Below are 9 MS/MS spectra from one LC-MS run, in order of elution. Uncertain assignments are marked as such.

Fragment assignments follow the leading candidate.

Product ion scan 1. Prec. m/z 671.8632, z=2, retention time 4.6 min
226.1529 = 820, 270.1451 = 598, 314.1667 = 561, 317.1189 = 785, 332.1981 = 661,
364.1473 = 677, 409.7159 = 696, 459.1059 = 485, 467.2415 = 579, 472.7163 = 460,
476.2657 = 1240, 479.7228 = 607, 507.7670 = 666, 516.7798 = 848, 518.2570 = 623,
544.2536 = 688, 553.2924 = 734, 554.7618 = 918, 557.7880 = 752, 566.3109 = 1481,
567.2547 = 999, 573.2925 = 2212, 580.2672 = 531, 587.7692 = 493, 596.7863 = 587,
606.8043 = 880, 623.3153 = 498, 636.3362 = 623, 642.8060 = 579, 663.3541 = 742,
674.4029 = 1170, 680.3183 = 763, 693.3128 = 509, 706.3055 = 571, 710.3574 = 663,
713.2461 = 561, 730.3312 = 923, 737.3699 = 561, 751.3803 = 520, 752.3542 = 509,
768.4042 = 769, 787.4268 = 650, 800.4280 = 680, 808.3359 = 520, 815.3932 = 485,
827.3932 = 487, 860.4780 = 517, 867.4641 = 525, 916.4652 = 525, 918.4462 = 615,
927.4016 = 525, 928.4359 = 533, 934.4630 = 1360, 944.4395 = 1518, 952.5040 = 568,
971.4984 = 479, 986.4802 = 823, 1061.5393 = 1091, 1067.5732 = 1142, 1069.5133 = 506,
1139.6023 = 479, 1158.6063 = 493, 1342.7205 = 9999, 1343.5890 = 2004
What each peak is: 476.2657 = y4; 674.4029 = y6 +VV; 860.4780 = y7 +E[Carbamidomethyl]; 226.1529 = b2 +KP; 867.4641 = b8; 1067.5732 = b10 +TV; 663.3541 = p-NH3²⁺; 1342.7205 = p
Possible identities:
1) KPGEAE[Carbamidomethyl]VVTVEK | very low, 25%
2) KPGE[Carbamidomethyl]AEVVTVEK | very low, 5%
3) [Carbamidomethyl]-KPGEAEVVTVEK | very low, 5%
4) another sequence or form | medium, 65%
Too few site-determining ions to place the modification firmly.

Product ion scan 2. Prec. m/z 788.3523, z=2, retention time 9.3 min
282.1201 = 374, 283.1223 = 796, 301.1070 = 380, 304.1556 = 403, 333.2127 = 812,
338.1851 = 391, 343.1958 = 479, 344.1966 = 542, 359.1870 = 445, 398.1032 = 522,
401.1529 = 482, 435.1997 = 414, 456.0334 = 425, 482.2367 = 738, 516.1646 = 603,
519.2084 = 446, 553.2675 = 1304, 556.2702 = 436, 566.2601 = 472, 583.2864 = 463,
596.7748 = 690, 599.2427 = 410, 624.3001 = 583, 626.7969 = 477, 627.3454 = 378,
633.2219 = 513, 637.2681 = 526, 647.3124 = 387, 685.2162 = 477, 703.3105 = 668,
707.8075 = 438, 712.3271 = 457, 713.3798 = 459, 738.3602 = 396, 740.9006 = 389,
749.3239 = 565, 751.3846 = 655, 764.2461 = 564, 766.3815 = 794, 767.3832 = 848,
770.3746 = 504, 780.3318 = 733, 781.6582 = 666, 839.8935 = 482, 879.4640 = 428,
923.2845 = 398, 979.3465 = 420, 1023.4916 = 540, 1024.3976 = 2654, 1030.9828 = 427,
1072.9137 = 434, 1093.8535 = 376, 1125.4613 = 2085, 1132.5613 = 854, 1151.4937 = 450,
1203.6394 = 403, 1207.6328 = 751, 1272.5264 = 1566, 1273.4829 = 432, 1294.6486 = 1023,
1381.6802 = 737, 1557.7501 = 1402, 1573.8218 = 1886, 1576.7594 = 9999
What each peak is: 333.2127 = y3 +SVK; 1125.4613 = y10; 1272.5264 = y11 +F
Possible identities:
1) [Carbamidomethyl]-VFFTC[Carbamidomethyl]NAC[Carbamidomethyl]GESVK | low, 40%
2) another sequence or form | low, 60%

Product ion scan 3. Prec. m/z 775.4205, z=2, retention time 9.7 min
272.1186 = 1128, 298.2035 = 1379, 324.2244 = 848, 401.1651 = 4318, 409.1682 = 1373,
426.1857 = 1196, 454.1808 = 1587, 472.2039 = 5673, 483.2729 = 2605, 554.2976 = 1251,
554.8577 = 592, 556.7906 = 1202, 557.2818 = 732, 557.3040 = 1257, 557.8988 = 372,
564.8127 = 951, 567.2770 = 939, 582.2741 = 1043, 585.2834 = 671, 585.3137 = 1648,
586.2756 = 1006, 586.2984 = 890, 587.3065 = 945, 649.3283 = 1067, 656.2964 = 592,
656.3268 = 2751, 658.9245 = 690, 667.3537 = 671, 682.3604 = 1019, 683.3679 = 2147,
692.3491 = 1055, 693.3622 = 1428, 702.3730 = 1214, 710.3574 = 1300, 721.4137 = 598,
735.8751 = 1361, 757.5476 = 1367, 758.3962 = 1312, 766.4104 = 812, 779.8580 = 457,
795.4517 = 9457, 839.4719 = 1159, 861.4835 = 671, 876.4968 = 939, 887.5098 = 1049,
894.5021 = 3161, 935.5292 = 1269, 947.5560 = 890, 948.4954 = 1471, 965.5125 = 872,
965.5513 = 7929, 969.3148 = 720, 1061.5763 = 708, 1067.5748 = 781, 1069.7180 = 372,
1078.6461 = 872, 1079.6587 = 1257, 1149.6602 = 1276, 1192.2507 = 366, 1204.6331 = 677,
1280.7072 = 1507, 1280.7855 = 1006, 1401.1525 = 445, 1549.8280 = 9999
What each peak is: 483.2729 = y4; 554.2976 = y5 +A; 682.3604 = y6 +Q; 795.4517 = y7 +L; 894.5021 = y8 +V; 965.5513 = y9 +A; 1078.6461 = y10 +I; 1149.6602 = y11 +A; 401.1651 = b3 +[Carbamidomethyl]-VDE; 472.2039 = b4 +A; 585.2834 = b5 +I; 656.3268 = b6 +A; 1067.5748 = b10; 1204.6331 = b11 +H; 702.3730 = b13²⁺ +QA; 567.2770 = b5-H2O; 693.3622 = b13-H2O²⁺; 766.4104 = p-H2O²⁺; 1549.8280 = p
Possible identities:
1) [Carbamidomethyl]-VDEAIAVLQAHQAK | medium, 70%
2) another sequence or form | very low, 30%

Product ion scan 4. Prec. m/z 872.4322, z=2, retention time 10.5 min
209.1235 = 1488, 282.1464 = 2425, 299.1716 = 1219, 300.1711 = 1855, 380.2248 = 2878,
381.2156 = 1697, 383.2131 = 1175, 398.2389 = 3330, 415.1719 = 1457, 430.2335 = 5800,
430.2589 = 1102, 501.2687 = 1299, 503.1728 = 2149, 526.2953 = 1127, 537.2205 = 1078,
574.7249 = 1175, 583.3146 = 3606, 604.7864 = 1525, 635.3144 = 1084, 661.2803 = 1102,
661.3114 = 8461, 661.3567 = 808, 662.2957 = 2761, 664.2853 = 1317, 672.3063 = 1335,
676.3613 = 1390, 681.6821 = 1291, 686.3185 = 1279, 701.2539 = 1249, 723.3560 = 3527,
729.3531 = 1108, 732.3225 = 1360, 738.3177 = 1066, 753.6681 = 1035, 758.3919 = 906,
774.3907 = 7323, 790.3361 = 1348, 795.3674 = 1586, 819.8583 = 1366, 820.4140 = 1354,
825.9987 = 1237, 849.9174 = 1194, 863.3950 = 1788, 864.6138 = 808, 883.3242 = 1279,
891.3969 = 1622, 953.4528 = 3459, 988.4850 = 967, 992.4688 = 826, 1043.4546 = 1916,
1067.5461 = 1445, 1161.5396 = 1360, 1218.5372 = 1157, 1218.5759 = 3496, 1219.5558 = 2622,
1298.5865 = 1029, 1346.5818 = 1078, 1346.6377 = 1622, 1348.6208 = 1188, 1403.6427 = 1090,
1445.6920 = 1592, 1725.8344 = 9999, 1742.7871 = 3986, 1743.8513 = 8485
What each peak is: 430.2335 = y4; 501.2687 = y5 +A; 661.3114 = y6 +C[Carbamidomethyl]; 774.3907 = y7 +L; 1161.5396 = y10 +C[Carbamidomethyl]NI; 1218.5759 = y11 +G; 1346.6377 = y12 +Q; 1445.6920 = y13 +V; 723.3560 = y13²⁺; 299.1716 = b2 +[Carbamidomethyl]-QI; 398.2389 = b3 +V; 526.2953 = b4 +Q; 583.3146 = b5 +G; 282.1464 = b2-NH3; 380.2248 = b3-H2O; 381.2156 = b3-NH3; 953.4528 = b8-NH3; 1743.8513 = p
Possible identities:
1) [Carbamidomethyl]-QIVQGC[Carbamidomethyl]NILC[Carbamidomethyl]ATPGR | low, 55%
2) another sequence or form | low, 45%

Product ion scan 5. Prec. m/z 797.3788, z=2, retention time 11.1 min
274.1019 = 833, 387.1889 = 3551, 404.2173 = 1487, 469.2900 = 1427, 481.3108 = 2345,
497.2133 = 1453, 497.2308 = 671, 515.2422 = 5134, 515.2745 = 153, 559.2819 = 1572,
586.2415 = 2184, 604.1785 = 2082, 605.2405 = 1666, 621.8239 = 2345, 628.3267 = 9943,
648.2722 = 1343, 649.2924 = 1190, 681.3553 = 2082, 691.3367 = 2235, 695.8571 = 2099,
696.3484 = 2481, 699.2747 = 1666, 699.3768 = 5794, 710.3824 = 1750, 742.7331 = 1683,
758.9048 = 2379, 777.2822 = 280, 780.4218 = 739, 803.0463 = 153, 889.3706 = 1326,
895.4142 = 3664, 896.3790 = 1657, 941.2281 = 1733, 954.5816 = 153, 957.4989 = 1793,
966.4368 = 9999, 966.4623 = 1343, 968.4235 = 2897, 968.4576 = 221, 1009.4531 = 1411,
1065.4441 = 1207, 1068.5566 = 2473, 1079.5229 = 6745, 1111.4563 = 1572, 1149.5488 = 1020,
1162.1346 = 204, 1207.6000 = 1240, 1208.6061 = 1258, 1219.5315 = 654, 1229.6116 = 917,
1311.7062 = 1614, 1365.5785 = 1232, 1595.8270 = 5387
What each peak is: 699.2747 = y6; 895.4142 = y8 +VP; 966.4368 = y9 +A; 1079.5229 = y10 +I; 1207.6000 = y11 +Q; 274.1019 = b2 +[Carbamidomethyl]-TD; 387.1889 = b3 +I; 515.2422 = b4 +Q; 628.3267 = b5 +I; 699.3768 = b6 +A; 497.2308 = b4-H2O; 681.3553 = b6-H2O; 780.4218 = b7-H2O; 1208.6061 = y11 13C
Possible identities:
1) [Carbamidomethyl]-TDIQIAVPSGC[Carbamidomethyl]YGR | very low, 35%
2) another sequence or form | medium, 65%

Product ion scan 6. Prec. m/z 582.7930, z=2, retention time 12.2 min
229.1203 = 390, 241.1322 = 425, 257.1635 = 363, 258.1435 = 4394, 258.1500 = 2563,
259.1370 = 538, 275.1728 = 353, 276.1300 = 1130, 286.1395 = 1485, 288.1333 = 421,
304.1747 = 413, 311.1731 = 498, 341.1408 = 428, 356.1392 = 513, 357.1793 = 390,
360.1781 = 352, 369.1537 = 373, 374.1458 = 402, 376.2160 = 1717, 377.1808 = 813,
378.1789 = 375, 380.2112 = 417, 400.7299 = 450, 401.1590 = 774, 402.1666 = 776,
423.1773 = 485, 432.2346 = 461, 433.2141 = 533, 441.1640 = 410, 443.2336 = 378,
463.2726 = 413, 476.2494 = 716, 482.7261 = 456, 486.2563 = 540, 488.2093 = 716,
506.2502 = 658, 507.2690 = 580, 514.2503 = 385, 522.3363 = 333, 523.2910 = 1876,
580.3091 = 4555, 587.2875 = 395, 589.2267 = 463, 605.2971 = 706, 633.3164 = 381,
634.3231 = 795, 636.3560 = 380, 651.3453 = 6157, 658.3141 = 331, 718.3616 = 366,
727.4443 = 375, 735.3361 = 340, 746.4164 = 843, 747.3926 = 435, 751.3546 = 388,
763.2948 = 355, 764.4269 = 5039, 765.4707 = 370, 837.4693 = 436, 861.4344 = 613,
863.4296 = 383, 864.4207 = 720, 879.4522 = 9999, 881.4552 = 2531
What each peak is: 275.1728 = y2 +QK; 376.2160 = y3 +T; 523.2910 = y4 +F; 580.3091 = y5 +G; 651.3453 = y6 +A; 764.4269 = y7 +I; 879.4522 = y8 +D; 286.1395 = b2 +[Carbamidomethyl]-DL; 401.1590 = b3 +D; 514.2503 = b4 +I; 634.3231 = y6-NH3; 746.4164 = y7-H2O; 747.3926 = y7-NH3; 861.4344 = y8-H2O; 258.1435 = a2; 486.2563 = a4; 229.1203 = int(LD); 357.1793 = int(DIAG); 377.1808 = int(FTQ)
Possible identities:
1) [Carbamidomethyl]-DLDIAGFTQK | medium, 65%
2) D[Carbamidomethyl]LDIAGFTQK | very low, 5%
3) another sequence or form | very low, 30%
Too few site-determining ions to place the modification firmly.

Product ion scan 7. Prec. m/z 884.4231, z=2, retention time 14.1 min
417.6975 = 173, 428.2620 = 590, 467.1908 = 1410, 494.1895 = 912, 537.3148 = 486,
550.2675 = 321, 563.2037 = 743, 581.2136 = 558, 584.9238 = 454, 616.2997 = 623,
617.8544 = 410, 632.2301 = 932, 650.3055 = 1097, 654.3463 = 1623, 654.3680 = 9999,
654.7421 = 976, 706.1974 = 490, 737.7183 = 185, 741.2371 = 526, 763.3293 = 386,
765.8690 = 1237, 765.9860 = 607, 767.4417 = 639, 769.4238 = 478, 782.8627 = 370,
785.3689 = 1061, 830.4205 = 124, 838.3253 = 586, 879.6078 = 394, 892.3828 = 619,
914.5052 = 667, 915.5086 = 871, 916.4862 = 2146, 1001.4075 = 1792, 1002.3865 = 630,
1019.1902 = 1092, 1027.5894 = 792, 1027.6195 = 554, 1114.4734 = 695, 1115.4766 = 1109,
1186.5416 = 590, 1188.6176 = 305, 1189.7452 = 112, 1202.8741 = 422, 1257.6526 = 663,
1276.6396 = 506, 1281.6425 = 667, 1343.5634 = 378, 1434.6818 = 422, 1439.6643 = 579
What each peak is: 428.2620 = y4; 654.3463 = y6 +PE; 767.4417 = y7 +L; 914.5052 = y8 +F; 1027.5894 = y9 +I; 494.1895 = b4; 581.2136 = b5 +S; 741.2371 = b6 +C[Carbamidomethyl]; 1001.4075 = b8 +IF; 1114.4734 = b9 +L; 1257.6526 = y11-NH3; 563.2037 = b5-H2O
Possible identities:
1) [Carbamidomethyl]-SGEYSC[Carbamidomethyl]IFLPEPVGR | medium, 65%
2) another sequence or form | very low, 35%

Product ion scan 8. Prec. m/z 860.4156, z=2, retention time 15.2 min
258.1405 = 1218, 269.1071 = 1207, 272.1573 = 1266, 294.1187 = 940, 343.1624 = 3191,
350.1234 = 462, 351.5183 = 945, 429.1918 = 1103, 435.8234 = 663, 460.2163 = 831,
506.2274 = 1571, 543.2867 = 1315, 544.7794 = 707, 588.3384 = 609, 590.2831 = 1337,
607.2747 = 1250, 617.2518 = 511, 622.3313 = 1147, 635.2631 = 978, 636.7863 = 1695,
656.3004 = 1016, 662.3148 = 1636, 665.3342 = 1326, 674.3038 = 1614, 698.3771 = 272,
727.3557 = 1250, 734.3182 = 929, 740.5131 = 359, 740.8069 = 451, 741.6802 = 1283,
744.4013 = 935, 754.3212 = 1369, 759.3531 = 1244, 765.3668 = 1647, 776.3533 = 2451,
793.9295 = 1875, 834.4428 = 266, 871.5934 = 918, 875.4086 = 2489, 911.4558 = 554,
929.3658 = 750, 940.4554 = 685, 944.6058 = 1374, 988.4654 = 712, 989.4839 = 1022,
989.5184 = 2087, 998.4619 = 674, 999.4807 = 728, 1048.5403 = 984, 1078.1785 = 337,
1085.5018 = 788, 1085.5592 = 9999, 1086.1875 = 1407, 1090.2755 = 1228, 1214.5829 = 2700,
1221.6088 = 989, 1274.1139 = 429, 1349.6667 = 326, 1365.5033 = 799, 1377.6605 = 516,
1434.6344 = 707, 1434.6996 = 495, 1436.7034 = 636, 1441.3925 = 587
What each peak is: 662.3148 = y5; 776.3533 = y6 +N; 875.4086 = y7 +V; 1085.5592 = y9 +PL; 543.2867 = y9²⁺; 1214.5829 = y10 +E; 1377.6605 = y11 +Y; 1434.6996 = y12 +G; 343.1624 = b3 +[Carbamidomethyl]-DLG; 506.2274 = b4 +Y; 635.2631 = b5 +E; 617.2518 = b5-H2O; 258.1405 = a2; 607.2747 = a5
Possible identities:
1) [Carbamidomethyl]-DLGYEPLVNWEEAK | medium, 70%
2) another sequence or form | very low, 30%

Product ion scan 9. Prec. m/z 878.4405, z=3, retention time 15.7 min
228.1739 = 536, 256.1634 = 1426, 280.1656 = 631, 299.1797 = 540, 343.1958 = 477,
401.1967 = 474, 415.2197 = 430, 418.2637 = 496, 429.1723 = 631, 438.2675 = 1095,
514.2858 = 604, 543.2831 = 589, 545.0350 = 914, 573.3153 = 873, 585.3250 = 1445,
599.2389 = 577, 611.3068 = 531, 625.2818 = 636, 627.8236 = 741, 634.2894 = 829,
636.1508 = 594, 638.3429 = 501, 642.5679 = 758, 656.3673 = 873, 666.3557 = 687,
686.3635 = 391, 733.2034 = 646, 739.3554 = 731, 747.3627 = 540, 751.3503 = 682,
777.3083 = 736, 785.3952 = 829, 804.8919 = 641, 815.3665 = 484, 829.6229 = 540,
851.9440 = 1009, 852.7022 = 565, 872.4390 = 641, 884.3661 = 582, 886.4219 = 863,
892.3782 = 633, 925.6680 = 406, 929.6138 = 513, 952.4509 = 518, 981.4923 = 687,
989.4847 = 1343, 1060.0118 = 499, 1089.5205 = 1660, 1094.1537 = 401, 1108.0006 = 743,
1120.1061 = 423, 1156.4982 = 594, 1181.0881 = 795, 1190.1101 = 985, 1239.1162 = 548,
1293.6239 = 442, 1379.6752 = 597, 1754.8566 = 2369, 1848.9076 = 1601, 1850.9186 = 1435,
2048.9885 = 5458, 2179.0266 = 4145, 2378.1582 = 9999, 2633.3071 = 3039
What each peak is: 418.2637 = y4; 1379.6752 = y13; 1848.9076 = y17; 989.4847 = y18²⁺ +E; 2048.9885 = y19 +A; 1089.5205 = y20²⁺ +E; 2378.1582 = y22 +SL; 1239.1162 = y23²⁺ +V; 256.1634 = b2 +[Carbamidomethyl]-VV; 343.1958 = b3 +S; 585.3250 = b5 +LE; 656.3673 = b6 +A; 785.3952 = b7 +E; 1181.0881 = y22-NH3²⁺; 438.2675 = b4-H2O; 638.3429 = b6-H2O; 1754.8566 = b16-H2O; 228.1739 = a2; 872.4390 = p-H2O³⁺; 2633.3071 = p
Possible identities:
1) [Carbamidomethyl]-VVSLEAELQDISSQESKDEASLAK | low, 40%
2) another sequence or form | low, 60%

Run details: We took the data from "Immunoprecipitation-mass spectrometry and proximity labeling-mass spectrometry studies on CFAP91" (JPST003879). Organism of origin: Mus musculus. Experimental condition: method: nanoLC-MS/MS, timsTOF Pro. The proteins underwent trypsin digestion.